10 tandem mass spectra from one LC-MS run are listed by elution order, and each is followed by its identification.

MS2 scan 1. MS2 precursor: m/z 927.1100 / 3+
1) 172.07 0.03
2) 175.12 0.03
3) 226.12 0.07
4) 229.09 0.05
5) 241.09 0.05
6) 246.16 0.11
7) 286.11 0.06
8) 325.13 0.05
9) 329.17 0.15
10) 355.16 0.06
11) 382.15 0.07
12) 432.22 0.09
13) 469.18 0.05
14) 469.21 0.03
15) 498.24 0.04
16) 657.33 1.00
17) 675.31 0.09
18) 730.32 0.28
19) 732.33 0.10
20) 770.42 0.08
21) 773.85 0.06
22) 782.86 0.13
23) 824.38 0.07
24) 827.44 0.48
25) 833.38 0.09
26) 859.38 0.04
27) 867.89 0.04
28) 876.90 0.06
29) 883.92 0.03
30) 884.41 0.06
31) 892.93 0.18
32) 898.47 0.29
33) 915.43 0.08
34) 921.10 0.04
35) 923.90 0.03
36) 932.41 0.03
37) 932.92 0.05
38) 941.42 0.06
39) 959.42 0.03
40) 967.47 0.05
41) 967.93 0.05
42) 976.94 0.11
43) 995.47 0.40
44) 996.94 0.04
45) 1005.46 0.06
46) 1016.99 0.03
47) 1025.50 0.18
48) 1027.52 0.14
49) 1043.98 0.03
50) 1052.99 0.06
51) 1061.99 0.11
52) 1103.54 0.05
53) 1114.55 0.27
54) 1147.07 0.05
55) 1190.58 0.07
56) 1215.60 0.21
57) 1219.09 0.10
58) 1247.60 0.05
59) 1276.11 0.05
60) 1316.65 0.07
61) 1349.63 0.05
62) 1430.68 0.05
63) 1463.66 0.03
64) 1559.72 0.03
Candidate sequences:
- GGGGGGGSSRPPAPQENTTSEAGLPQGEAR - very high
PTMs: none | Elemental formula: C111H179N39O45 | Matched intensity: 96% | From protein: RNA-binding protein Raly (RALY, Q9UKM9) | Residues the ladder does not order: P11-A13, P14-E16, P25-Q26, G27-E28
Peak annotations: 172.07 (b3+), 175.12 (y1+), 226.12 (internal-PQ), 229.09 (b4+), 246.16 (y2+), 286.11 (b5+), 325.13 (b6-H2O+), 329.17 (y6++), 355.16 (internal-PQE), 382.15 (b7-H2O+), 432.22 (y4+), 469.18 (b8-H2O+), 469.21 (internal-PQEN), 498.24 (b13++), 657.33 (y6+), 675.31 (b16++), 730.32 (b10+), 732.33 (b17++), 770.42 (y7+), 773.85 (b18-H2O++), 782.86 (b18++), 824.38 (b19-H2O++), 827.44 (y8+), 833.38 (b19++), 867.89 (b20-H2O++), 876.90 (b20++), 883.92 (y17-H2O++), 884.41 (y17-NH3++), 892.93 (y17++), 898.47 (y9+), 921.10 (parent-H2O+++), 932.41 (b21-H2O++), 932.92 (b21-NH3++), 941.42 (b21++), 967.47 (a13+), 967.93 (b22-H2O++), 976.94 (b22++), 995.47 (b13+), 996.94 (b23-NH3++), 1005.46 (b23++), 1016.99 (y20-NH3++), 1025.50 (y20++), 1027.52 (y10+), 1052.99 (b24-H2O++), 1061.99 (b24++), 1103.54 (y21++), 1114.55 (y11+), 1147.07 (y22++), 1190.58 (y23++), 1215.60 (y12+), 1219.09 (y24++), 1247.60 (y25++), 1276.11 (y26++), 1316.65 (y13+), 1349.63 (b16+), 1430.68 (y14+), 1463.66 (b17+)

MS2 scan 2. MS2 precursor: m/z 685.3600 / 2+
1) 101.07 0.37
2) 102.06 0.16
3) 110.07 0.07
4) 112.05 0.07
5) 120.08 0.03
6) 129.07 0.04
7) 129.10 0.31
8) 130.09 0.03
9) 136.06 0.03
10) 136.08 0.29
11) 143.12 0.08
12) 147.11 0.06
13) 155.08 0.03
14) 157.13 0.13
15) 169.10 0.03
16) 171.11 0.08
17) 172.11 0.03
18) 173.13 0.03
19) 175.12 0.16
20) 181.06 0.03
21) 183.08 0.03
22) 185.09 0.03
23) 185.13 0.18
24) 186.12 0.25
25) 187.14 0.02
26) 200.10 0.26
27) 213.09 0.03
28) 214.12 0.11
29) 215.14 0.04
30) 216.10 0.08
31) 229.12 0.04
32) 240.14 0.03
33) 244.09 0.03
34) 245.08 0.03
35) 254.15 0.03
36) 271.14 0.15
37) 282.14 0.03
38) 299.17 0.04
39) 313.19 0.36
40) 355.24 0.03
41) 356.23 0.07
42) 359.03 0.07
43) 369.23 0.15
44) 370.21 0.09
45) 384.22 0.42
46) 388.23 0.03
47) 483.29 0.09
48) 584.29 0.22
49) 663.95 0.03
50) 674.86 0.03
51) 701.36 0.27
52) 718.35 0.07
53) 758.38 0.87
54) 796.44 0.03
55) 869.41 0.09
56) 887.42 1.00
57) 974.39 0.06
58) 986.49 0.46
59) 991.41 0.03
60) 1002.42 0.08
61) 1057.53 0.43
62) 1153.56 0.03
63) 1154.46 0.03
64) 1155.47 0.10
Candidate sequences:
- LAQAVEGPSENVR - very high
PTMs: none | Elemental formula: C57H96N18O21 | Matched intensity: 77% | From protein: Cytochrome b-c1 complex subunit 1, mitochondrial (UQCRC1, P31930) | Residues the ladder does not order: L1-A2, P8-E10, N11-V12
Peak annotations: 101.07 (Imm-Q), 102.06 (Imm-E), 143.12 (internal-AV-CO), 155.08 (internal-GP), 157.13 (a2+), 171.11 (internal-AV), 172.11 (internal-AQ-CO), 175.12 (y1+), 185.09 (internal-PS), 185.13 (b2+), 186.12 (internal-NV-CO), 200.10 (internal-AQ), 214.12 (internal-NV), 216.10 (internal-EN-CO), 229.12 (internal-VE), 244.09 (internal-EN), 271.14 (internal-AQA), 299.17 (internal-QAV), 313.19 (b3+), 356.23 (a4+), 370.21 (internal-AQAV), 384.22 (b4+), 388.23 (y3+), 483.29 (b5+), 584.29 (y11-H2O++), 701.36 (y6+), 758.38 (y7+), 869.41 (y8-H2O+), 887.42 (y8+), 986.49 (y9+), 1057.53 (y10+)

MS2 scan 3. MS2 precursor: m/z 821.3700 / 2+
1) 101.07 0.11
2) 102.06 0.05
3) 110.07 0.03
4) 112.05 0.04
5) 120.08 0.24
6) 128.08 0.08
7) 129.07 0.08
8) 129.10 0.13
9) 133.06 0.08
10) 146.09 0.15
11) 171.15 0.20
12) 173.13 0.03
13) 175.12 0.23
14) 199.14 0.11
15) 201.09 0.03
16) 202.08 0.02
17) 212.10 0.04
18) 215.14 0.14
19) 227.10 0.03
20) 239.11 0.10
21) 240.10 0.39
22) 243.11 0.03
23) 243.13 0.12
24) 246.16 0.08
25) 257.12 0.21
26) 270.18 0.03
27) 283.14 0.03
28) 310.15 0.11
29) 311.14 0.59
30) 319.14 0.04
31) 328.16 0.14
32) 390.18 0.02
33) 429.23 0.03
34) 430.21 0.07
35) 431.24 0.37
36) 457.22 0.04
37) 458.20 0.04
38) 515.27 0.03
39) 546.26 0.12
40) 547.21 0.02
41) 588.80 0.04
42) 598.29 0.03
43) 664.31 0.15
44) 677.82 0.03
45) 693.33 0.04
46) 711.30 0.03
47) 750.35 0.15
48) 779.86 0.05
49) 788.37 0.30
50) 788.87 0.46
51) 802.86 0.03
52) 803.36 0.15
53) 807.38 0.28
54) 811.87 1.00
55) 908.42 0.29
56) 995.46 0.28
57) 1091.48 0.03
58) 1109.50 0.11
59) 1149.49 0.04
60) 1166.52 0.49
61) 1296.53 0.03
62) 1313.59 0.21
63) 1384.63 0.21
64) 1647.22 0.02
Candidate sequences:
- QQAFGNSTGGFDGQAR at M+1 - high
PTMs: none | Elemental formula: C68H101N23O25 | Matched intensity: 67% | From protein: RNA-binding protein 14 (RBM14, Q96PK6) | Residues the ladder does not order: G13-Q14
Peak annotations: 101.07 (a1+), 120.08 (Imm-F), 175.12 (y1+), 202.08 (internal-NS), 239.11 (b2-H2O+), 240.10 (b2-NH3+), 246.16 (y2+), 257.12 (b2+), 310.15 (b3-H2O+), 311.14 (b3-NH3+), 319.14 (internal-FGN), 328.16 (b3+), 390.18 (internal-AFGN), 431.24 (y4+), 457.22 (b4-H2O+), 458.20 (b4-NH3+), 546.26 (y5+), 693.33 (y6+), 750.35 (y7+), 807.38 (y8+), 811.87 (parent-H2O++), 908.42 (y9+), 995.46 (y10+), 1091.48 (y11-H2O+), 1109.50 (y11+), 1149.49 (y12-NH3+), 1166.52 (y12+), 1313.59 (y13+), 1384.63 (y14+)

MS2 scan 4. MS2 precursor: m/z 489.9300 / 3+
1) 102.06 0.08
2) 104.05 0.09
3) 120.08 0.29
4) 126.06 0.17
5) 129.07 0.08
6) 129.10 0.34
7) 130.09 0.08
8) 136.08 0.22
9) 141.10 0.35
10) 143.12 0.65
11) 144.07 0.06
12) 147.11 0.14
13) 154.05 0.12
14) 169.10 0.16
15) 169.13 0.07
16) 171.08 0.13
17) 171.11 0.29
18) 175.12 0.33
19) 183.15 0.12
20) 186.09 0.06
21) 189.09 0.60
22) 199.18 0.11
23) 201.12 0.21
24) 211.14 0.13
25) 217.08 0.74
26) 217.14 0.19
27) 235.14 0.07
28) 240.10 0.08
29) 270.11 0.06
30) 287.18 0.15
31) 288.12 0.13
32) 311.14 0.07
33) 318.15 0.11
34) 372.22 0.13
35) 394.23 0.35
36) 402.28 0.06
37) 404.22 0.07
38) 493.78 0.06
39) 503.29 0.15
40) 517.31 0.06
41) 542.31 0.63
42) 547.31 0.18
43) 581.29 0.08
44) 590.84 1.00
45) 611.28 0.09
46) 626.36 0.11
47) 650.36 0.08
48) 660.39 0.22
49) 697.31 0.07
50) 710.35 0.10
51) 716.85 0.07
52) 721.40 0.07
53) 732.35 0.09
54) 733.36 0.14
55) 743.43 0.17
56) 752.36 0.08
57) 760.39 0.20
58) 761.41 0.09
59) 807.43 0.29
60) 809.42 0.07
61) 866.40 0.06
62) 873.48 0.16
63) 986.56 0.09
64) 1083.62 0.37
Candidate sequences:
- SEAPPLINEDVKR - very high
PTMs: none | Elemental formula: C63H106N18O22 | Matched intensity: 42% | From protein: Dolichyl-diphosphooligosaccharide--protein glycosyltransferase subunit 1 (RPN1, P04843) | Residues the ladder does not order: S1-E2, N8-E9, V11-K12
Peak annotations: 102.06 (Imm-E), 175.12 (y1+), 189.09 (a2+), 217.08 (b2+), 270.11 (b3-H2O+), 288.12 (b3+), 394.23 (y10+++), 402.28 (y3+), 493.78 (y8++), 517.31 (y4+), 542.31 (y9++), 590.84 (y10++), 626.36 (y11++), 760.39 (y6+), 873.48 (y7+), 986.56 (y8+), 1083.62 (y9+)

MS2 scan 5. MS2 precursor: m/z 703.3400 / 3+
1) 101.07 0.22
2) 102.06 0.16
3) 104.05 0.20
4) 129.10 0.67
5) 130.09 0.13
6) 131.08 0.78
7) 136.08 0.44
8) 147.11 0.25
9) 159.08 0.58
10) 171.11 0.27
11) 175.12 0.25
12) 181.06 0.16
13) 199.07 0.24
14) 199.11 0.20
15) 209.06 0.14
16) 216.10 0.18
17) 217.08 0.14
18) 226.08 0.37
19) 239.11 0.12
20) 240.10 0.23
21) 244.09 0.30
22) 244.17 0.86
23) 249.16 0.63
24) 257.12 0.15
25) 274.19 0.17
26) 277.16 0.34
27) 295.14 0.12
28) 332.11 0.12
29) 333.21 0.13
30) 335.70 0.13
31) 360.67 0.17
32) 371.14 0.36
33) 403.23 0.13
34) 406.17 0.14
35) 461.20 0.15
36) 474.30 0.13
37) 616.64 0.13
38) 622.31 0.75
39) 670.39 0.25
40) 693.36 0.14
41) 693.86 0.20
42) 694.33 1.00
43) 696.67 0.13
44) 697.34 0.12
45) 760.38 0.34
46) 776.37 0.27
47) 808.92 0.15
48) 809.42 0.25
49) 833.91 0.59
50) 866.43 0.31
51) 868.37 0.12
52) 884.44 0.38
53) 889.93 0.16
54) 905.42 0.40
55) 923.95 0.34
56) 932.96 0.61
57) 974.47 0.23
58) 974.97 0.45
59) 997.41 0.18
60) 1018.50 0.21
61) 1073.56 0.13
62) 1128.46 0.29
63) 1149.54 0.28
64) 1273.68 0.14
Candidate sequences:
- ENPTFDSQTKENMTLQPK - high
PTMs: none | Elemental formula: C89H142N24O33S | Matched intensity: 35% | Residues the ladder does not order: E1-N2, D6-Q16
Peak annotations: 101.07 (Imm-Q), 102.06 (a1+), 104.05 (Imm-M), 129.10 (y1-H2O+), 130.09 (y1-NH3+), 147.11 (y1+), 216.10 (a2+), 226.08 (b2-H2O+), 244.09 (b2+), 244.17 (y2+), 461.20 (internal-PTFD), 622.31 (y16+++), 693.86 (y12-H2O++), 697.34 (parent-H2O+++), 760.38 (y13++), 833.91 (y14++), 884.44 (y15++), 932.96 (y16++)

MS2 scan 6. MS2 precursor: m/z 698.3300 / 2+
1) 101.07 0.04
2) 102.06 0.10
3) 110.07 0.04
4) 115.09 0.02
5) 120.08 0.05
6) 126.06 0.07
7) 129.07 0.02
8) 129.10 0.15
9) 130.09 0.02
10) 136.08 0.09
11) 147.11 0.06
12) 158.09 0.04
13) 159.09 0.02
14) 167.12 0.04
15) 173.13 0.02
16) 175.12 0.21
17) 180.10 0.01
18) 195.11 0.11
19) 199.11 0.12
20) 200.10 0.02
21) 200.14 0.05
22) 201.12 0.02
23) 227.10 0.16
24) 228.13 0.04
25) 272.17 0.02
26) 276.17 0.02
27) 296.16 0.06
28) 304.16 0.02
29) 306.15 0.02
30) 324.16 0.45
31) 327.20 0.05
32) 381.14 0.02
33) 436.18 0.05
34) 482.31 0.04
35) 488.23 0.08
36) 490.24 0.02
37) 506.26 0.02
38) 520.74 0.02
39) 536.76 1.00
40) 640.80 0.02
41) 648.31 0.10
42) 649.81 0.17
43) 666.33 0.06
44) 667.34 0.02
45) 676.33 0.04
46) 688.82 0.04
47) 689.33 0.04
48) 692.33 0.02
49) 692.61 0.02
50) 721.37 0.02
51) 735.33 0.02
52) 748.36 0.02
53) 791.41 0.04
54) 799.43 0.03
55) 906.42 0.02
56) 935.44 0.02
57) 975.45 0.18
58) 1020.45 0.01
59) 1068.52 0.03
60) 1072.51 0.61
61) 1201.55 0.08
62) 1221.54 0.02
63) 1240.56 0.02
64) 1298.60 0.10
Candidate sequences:
- PPEPPTESAWER - very high
PTMs: none | Elemental formula: C62H90N16O21 | Matched intensity: 74% | From protein: Zinc finger CCCH domain-containing protein 18 (ZC3H18, Q86VM9) | Residues the ladder does not order: P5-E7, S8-A9
Peak annotations: 102.06 (Imm-E), 158.09 (y1-NH3+), 159.09 (Imm-W), 167.12 (a2+), 175.12 (y1+), 195.11 (b2+), 199.11 (internal-PT), 227.10 (internal-PE), 296.16 (a3+), 304.16 (y2+), 306.15 (b3-H2O+), 324.16 (b3+), 488.23 (y8++), 490.24 (y3+), 536.76 (y9++), 640.80 (y11-H2O++), 648.31 (y5+), 649.81 (y11++), 689.33 (parent-H2O++), 748.36 (b7+), 906.42 (b9+), 975.45 (y8+), 1072.51 (y9+), 1201.55 (y10+), 1221.54 (b11+), 1298.60 (y11+)

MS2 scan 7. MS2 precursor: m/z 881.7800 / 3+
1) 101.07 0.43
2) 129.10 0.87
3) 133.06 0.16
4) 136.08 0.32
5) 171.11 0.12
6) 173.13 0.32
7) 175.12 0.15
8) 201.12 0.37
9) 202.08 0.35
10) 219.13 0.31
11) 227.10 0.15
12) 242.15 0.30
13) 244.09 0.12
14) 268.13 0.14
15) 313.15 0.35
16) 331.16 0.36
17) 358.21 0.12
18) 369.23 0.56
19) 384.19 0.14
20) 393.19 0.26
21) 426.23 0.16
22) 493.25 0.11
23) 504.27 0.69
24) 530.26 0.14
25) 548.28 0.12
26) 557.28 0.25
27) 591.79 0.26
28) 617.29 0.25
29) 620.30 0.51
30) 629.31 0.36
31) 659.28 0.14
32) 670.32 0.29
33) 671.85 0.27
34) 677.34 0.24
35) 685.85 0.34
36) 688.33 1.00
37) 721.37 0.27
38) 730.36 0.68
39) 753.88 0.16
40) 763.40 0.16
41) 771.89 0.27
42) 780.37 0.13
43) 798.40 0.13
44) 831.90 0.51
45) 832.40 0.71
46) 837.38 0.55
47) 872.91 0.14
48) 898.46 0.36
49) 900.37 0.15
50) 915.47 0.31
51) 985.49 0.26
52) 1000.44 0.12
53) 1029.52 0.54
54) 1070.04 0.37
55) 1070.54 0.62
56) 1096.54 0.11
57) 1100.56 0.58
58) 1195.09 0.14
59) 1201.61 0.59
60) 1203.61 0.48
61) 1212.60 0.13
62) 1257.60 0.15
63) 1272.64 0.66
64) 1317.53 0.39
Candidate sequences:
- NSEKASAPLSQSGLATANGKPEPTSIS at M+1 - high
PTMs: none | Elemental formula: C110H184N32O43 | Matched intensity: 63% | From protein: KAT8 regulatory NSL complex subunit 2 (KANSL2, Q9H9L4) | Residues the ladder does not order: N1-S2, E3-A5, S12-G13, G19-K20, P21-E22, P23-S25, I26-S27
Peak annotations: 101.07 (Imm-Q), 171.11 (internal-GL), 201.12 (y2-H2O+), 202.08 (b2+), 219.13 (y2+), 227.10 (internal-PE), 242.15 (internal-GLA), 358.21 (internal-KASA), 384.19 (b8-H2O++), 393.19 (b8++), 426.23 (internal-PLSQ), 493.25 (b10++), 504.27 (y5+), 530.26 (b5+), 548.28 (b11-H2O++), 557.28 (b11++), 591.79 (b12-H2O++), 617.29 (b6+), 620.30 (b13-H2O++), 629.31 (b13++), 670.32 (b7-H2O+), 685.85 (b14++), 688.33 (b7+), 721.37 (b15++), 730.36 (y7+), 771.89 (b16++), 798.40 (b17-H2O++), 898.46 (b9+), 915.47 (y9+), 985.49 (b10+), 1029.52 (y10+), 1070.04 (b22++), 1070.54 (b22++ iso1), 1096.54 (b11-NH3+), 1100.56 (y11+), 1201.61 (y12+), 1212.60 (b25++), 1257.60 (b13+), 1272.64 (y13+)

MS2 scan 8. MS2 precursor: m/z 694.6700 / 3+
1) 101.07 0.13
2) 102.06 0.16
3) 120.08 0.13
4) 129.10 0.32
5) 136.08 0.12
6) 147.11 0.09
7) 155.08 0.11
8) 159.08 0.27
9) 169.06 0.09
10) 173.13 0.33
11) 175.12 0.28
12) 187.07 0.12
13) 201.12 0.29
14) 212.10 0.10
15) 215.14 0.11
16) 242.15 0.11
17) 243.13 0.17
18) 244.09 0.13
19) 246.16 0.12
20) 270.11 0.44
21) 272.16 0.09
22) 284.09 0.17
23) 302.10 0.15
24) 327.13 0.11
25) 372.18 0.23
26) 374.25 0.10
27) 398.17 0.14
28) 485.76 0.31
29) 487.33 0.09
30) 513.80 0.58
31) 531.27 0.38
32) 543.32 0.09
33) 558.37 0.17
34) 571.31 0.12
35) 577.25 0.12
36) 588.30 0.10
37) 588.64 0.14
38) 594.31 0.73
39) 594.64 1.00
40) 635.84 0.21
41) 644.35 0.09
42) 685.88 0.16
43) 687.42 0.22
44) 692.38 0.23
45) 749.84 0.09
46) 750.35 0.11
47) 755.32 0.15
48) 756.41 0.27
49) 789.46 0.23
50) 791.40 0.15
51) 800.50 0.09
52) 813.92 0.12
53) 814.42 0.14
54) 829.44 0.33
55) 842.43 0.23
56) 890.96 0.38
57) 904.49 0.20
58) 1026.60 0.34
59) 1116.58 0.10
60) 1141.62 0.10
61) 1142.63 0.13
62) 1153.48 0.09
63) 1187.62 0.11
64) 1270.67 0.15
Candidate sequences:
- EGDPGDGAIEDPELEAIKAR - very high
PTMs: none | Elemental formula: C87H140N24O35 | Matched intensity: 61% | From protein: Polyadenylate-binding protein 2 (PABPN1, Q86U42) | Residues the ladder does not order: E1-G2, G7-A8, P12-E13
Peak annotations: 102.06 (a1+), 159.08 (a2+), 169.06 (b2-H2O+), 175.12 (y1+), 187.07 (b2+), 242.15 (internal-GAI), 244.09 (internal-DGA), 246.16 (y2+), 270.11 (internal-GDP), 284.09 (b3-H2O+), 302.10 (b3+), 327.13 (internal-GDPG), 372.18 (internal-ELE), 374.25 (y3+), 398.17 (internal-PGDGA), 487.33 (y4+), 513.80 (y9++), 558.37 (y5+), 571.31 (y10++), 594.31 (y17+++), 594.64 (y17+++ iso1), 635.84 (y11++), 687.42 (y6+), 692.38 (y12++), 756.41 (y14++), 800.50 (y7+), 813.92 (y15++), 814.42 (y15++ iso1), 842.43 (y16++), 890.96 (y17++), 1026.60 (y9+), 1141.62 (y10+), 1142.63 (y10+ iso1), 1270.67 (y11+)
Apparently also in the isolation window: TVASSLGQIPMQR (2+, m/z 694.37): 201.12 (b2+), 272.16 (b3+), 531.27 (y4+), 644.35 (y5+), 829.44 (y7+), 1116.58 (y10+), 1187.62 (y11+)

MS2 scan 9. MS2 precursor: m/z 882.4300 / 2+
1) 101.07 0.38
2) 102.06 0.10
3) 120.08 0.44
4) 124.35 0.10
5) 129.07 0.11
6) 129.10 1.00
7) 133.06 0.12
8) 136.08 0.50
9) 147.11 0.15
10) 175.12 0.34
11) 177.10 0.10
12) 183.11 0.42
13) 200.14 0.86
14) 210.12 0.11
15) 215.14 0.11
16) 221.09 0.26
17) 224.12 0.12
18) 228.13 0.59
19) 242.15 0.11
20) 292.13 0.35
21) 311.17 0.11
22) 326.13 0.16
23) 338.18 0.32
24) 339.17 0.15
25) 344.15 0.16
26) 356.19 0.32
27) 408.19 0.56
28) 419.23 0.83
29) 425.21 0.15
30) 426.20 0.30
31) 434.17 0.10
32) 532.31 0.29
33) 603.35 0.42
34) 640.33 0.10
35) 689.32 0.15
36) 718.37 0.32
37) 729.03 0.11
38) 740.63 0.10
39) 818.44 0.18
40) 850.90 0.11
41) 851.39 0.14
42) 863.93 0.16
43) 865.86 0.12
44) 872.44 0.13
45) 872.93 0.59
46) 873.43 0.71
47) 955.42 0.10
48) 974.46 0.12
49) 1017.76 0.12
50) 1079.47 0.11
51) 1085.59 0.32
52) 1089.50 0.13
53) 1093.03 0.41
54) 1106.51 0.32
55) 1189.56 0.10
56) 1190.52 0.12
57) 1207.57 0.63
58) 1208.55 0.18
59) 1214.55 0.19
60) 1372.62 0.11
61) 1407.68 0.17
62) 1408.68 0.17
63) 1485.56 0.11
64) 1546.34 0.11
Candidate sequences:
- QVQSLTC(+57.02)EVDALKGTN at M+1 - high
PTMs: carbamidomethylation on C7 | Elemental formula: C72H123N21O28S | Matched intensity: 51% | From protein: Vimentin (VIM, P08670) | Residues the ladder does not order: Q1-V2, S4-L5, C7-V9, K13-T15
Peak annotations: 101.07 (a1+), 102.06 (Imm-E), 133.06 (y1+), 200.14 (a2+), 210.12 (b2-H2O+), 215.14 (internal-LT), 228.13 (b2+), 326.13 (internal-EVD-H2O), 338.18 (b3-H2O+), 339.17 (b3-NH3+), 344.15 (internal-EVD), 356.19 (b3+), 419.23 (y4+), 425.21 (b4-H2O+), 426.20 (b4-NH3+), 532.31 (y5+), 603.35 (y6+), 640.33 (b6-NH3+), 718.37 (y7+), 872.93 (parent-H2O++), 873.43 (parent-NH3++), 1106.51 (y10+), 1189.56 (y11-H2O+), 1207.57 (y11+), 1407.68 (y13+), 1408.68 (y13+ iso1)

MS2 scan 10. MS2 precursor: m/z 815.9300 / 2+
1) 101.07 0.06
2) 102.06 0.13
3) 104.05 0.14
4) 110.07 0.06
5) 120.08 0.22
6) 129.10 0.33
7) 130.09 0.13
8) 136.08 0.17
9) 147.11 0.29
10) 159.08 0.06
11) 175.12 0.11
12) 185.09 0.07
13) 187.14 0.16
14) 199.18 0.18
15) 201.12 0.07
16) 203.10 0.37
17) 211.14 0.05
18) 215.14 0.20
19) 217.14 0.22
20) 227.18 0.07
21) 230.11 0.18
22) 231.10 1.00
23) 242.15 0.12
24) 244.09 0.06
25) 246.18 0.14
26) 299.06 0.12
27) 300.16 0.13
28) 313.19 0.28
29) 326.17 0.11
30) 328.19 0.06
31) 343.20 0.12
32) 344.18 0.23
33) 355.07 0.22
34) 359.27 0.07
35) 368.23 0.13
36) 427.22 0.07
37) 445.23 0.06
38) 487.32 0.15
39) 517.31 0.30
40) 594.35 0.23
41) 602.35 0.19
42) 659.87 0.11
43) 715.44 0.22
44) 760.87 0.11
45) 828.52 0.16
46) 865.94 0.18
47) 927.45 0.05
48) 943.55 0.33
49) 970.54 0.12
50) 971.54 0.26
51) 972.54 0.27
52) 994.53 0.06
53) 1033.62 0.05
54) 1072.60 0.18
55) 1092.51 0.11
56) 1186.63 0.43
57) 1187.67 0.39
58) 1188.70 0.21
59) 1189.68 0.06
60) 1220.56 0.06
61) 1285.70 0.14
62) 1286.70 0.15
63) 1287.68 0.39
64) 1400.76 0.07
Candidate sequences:
- TELTNEDLLDQLVK - very high
PTMs: none | Elemental formula: C70H119N17O27 | Matched intensity: 53% | From protein: Lamina-associated polypeptide 2, isoform alpha (TMPO, P42166) | Residues the ladder does not order: T1-E2
Peak annotations: 101.07 (Imm-Q), 102.06 (Imm-E), 129.10 (y1-H2O+), 130.09 (y1-NH3+), 147.11 (y1+), 187.14 (internal-LT-CO), 199.18 (internal-LL-CO), 203.10 (a2+), 215.14 (internal-LT), 227.18 (internal-LL), 231.10 (b2+), 242.15 (internal-QL), 244.09 (internal-NE), 246.18 (y2+), 326.17 (b3-H2O+), 344.18 (b3+), 359.27 (y3+), 427.22 (b4-H2O+), 445.23 (b4+), 487.32 (y4+), 602.35 (y5+), 715.44 (y6+), 828.52 (y7+), 943.55 (y8+), 1072.60 (y9+), 1186.63 (y10+), 1287.68 (y11+), 1400.76 (y12+)

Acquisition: The sample was sourced from Homo sapiens. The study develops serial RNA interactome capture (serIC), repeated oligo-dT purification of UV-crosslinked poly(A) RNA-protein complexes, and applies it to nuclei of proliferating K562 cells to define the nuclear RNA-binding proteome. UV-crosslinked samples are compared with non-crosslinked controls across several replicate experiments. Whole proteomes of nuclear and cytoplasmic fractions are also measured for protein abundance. Sample details: strain: K562; material: nuclear fraction; extract: total protein; method: nanoLC-MS/MS Q Exactive Plus, data-dependent. Fragmentation: HCD.